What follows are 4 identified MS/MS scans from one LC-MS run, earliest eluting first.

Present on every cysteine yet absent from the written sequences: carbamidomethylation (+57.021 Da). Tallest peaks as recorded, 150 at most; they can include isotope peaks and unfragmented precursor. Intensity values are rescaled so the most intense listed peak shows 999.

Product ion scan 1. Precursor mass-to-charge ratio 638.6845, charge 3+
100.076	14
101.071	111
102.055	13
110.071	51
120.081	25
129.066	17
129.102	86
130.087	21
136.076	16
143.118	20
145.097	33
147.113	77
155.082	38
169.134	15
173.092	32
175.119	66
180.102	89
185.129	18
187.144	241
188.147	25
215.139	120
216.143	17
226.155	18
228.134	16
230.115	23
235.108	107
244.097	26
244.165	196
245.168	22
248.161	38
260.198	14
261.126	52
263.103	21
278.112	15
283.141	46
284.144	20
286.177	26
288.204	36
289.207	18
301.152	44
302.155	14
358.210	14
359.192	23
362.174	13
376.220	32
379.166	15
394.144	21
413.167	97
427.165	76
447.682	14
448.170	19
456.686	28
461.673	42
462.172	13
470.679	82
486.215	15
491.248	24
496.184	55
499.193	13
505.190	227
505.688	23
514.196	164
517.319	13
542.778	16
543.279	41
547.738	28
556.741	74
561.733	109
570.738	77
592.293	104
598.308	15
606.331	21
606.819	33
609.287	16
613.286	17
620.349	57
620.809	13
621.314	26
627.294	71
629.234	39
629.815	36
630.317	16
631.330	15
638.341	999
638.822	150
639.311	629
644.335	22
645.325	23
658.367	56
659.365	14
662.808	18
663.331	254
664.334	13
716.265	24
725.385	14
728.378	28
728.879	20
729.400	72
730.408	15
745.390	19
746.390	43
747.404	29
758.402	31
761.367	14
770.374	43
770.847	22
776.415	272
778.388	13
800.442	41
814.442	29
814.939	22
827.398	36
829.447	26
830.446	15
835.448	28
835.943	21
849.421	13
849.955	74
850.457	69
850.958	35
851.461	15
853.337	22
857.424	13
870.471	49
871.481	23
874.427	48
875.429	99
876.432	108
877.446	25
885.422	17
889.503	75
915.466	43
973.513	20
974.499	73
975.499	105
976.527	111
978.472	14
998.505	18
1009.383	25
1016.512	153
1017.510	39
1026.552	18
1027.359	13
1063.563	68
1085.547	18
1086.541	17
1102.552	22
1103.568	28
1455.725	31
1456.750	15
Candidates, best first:
1. TLASGDVTGKLPAGTGKDPK at M+1 (prob. 0.90)
Protein match: Peptidase (RL2052, Q1MHL9)
Fragment annotation: 129.10 is y1-H2O, 130.09 is y1-NH3, 147.11 is y1, 180.10 is y3++, 187.14 is a2, 188.15 is a2 isotope, 215.14 is b2, 216.14 is b2 isotope, 226.16 is y2-H2O, 244.17 is y2, 245.17 is y2 isotope, 286.18 is b3, 359.19 is y3, 606.33 is b13++, 644.34 is b7, 814.44 is y17++, 814.94 is y17++ isotope, 835.45 is b18++, 835.94 is b18++ isotope, 849.96 is y18++, 850.46 is y18++ isotope, 850.96 is y18++ 2nd isotope, 851.46 is y18++ 3rd isotope, 870.47 is y9, 871.48 is y9 isotope, 1026.55 is b11-NH3

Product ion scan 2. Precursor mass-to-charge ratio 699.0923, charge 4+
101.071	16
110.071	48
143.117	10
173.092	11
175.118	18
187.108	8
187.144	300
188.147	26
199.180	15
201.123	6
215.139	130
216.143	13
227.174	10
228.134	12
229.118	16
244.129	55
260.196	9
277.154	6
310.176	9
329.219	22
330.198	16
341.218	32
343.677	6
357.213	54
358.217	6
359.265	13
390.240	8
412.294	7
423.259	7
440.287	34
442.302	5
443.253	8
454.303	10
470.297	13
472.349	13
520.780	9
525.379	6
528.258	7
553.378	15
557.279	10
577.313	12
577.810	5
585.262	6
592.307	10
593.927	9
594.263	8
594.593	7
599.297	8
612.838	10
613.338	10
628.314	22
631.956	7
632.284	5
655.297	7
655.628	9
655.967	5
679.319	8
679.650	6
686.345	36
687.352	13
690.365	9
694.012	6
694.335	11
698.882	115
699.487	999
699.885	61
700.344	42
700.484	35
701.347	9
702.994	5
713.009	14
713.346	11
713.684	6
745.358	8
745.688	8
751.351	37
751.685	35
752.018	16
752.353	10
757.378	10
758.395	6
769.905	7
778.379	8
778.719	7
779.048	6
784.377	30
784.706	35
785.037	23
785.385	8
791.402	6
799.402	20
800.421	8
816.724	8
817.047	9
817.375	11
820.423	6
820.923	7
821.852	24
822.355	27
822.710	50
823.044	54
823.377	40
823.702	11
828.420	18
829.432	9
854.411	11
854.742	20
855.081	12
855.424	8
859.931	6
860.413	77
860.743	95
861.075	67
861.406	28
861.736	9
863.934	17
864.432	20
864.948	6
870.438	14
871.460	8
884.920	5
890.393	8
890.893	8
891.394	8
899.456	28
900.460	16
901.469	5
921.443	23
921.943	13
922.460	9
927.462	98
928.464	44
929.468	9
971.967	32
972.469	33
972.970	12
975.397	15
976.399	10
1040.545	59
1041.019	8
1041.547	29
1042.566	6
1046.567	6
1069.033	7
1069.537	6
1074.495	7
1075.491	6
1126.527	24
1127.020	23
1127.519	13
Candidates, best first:
1. TLIDVN(deam)GHTDSTGSLQHNQDLSQRR (prob. 0.95)
Precursor error: -1.3 ppm
Fragment annotation: 101.07 is imm Q, 110.07 is imm H, 175.12 is y1, 187.14 is a2, 188.15 is a2 isotope, 199.18 is int(LI-CO), 201.12 is int(SL), 215.14 is b2, 216.14 is b2 isotope, 227.17 is int(LI), 229.12 is int(ID), 330.20 is y5++, 443.25 is b4, 694.01 is y18+++, 713.01 is y19+++, 713.35 is y19+++ isotope, 713.68 is y19+++ 2nd isotope, 751.35 is y20+++, 751.69 is y20+++ isotope, 752.02 is y20+++ 2nd isotope, 752.35 is y20+++ 3rd isotope, 769.91 is y13++, 784.38 is y21+++, 784.71 is y21+++ isotope, 785.04 is y21+++ 2nd isotope, 820.42 is y14++, 820.92 is y14++ isotope, 822.71 is y22+++, 823.04 is y22+++ isotope, 823.38 is y22+++ 2nd isotope, 860.41 is y23+++, 860.74 is y23+++ isotope, 861.08 is y23+++ 2nd isotope, 861.41 is y23+++ 3rd isotope, 863.93 is y15++, 864.43 is y15++ isotope, 921.44 is y16++, 921.94 is y16++ isotope, 971.97 is y17++, 972.47 is y17++ isotope, 972.97 is y17++ 2nd isotope, 1069.03 is y19++, 1069.54 is y19++ isotope, 1126.53 is y20++, 1127.02 is y20++ isotope, 1127.52 is y20++ 2nd isotope

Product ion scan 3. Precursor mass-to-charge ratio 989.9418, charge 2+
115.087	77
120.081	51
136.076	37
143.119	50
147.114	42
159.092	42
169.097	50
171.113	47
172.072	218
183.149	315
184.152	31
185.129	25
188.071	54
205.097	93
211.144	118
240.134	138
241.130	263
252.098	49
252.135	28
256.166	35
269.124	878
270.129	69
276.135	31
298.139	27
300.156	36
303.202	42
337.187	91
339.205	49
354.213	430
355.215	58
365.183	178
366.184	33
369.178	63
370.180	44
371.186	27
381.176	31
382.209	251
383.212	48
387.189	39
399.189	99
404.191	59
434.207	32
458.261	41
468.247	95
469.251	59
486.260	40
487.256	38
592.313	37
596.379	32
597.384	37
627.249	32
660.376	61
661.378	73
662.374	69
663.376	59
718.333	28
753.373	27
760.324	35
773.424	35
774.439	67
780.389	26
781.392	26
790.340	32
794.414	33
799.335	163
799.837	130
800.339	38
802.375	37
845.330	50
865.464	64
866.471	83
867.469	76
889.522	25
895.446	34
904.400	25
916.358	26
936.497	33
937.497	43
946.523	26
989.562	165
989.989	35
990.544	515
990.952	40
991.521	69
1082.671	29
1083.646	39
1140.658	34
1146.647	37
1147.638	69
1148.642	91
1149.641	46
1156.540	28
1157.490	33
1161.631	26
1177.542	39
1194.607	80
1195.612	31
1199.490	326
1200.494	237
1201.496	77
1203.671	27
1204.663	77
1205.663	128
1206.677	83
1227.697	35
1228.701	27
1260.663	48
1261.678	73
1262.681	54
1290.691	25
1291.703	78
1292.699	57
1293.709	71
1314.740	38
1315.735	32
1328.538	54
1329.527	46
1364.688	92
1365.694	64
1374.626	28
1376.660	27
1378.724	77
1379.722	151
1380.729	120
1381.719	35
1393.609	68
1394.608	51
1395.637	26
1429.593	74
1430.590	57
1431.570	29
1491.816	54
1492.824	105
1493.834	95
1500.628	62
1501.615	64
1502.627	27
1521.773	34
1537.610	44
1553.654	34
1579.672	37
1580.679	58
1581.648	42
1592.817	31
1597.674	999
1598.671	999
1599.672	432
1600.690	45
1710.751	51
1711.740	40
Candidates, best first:
1. GNPLPATEPWASMGNTGAW and a sodium ion in place of a proton (+21.982 Da), position not fixed by the fragments (prob. 0.90)
Fragment annotation: 159.09 is imm W, 172.07 is b2, 205.10 is y1, 241.13 is a3, 252.10 is b3-NH3, 269.12 is b3, 270.13 is b3 isotope, 276.14 is y2, 354.21 is a4, 355.22 is a4 isotope, 365.18 is b4-NH3, 366.18 is b4-NH3 isotope, 382.21 is b4, 383.21 is b4 isotope, 434.21 is y4, 802.38 is b8, 1156.54 is b11, 1328.54 is y12, 1374.63 is b13, 1429.59 is y13, 1430.59 is y13 isotope, 1500.63 is y14, 1579.67 is y15-H2O, 1580.68 is y15-H2O isotope, 1597.67 is y15, 1598.67 is y15 isotope, 1599.67 is y15 2nd isotope, 1710.75 is y16

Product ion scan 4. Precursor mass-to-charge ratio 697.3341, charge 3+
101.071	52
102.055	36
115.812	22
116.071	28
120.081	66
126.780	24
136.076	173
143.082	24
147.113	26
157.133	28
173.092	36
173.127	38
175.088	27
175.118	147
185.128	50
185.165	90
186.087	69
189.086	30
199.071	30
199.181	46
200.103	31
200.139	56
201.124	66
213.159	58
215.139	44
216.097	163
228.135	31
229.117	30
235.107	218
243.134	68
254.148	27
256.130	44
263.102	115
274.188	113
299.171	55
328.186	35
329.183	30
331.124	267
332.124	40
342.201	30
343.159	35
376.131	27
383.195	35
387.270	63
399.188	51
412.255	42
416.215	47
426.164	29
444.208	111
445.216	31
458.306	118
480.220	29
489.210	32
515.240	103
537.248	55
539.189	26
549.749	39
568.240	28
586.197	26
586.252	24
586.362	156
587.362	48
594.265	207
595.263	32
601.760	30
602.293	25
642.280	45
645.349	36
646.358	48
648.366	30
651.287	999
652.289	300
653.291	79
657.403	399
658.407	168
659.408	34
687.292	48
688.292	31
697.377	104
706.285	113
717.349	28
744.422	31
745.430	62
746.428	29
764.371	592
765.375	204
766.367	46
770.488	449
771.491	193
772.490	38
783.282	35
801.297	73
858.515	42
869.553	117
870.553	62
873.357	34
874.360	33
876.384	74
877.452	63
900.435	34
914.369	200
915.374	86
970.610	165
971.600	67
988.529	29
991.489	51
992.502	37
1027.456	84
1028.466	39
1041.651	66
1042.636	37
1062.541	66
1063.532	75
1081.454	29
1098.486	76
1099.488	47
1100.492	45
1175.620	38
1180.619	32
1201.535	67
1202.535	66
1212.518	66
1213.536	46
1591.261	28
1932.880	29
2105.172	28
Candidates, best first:
1. DFYCSQILANILGGGMSSR at M+1 (prob. 0.99)
Fragment annotation: 101.07 is imm Q, 120.08 is imm F, 136.08 is imm Y, 157.13 is int(LA-CO), 175.12 is y1, 185.13 is int(LA), 186.09 is int(AN), 200.14 is int(NI-CO), 216.10 is int(SQ), 228.14 is int(NI), 235.11 is a2, 263.10 is b2, 299.17 is int(LAN), 329.18 is int(SQI), 376.13 is int(CSQ), 412.26 is int(ILAN), 426.16 is b3, 480.22 is y4, 489.21 is int(CSQI), 537.25 is y5, 539.19 is int(YCSQ), 586.20 is b4, 594.27 is y6, 595.26 is y6 isotope, 651.29 is y7, 652.29 is y7 isotope, 653.29 is y7 2nd isotope, 764.37 is y8, 765.38 is y8 isotope, 783.28 is b6-H2O, 801.30 is b6, 877.45 is y9, 914.37 is b7, 915.37 is b7 isotope, 991.49 is y10, 1027.46 is b8, 1028.47 is b8 isotope, 1062.54 is y11, 1081.45 is b9-NH3, 1098.49 is b9, 1099.49 is b9 isotope, 1100.49 is b9 2nd isotope, 1175.62 is y12, 1212.52 is b10

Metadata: Proteolysis was carried out with trypsin. Precursors were fragmented using HCD; instrument: Orbitrap Exploris 480.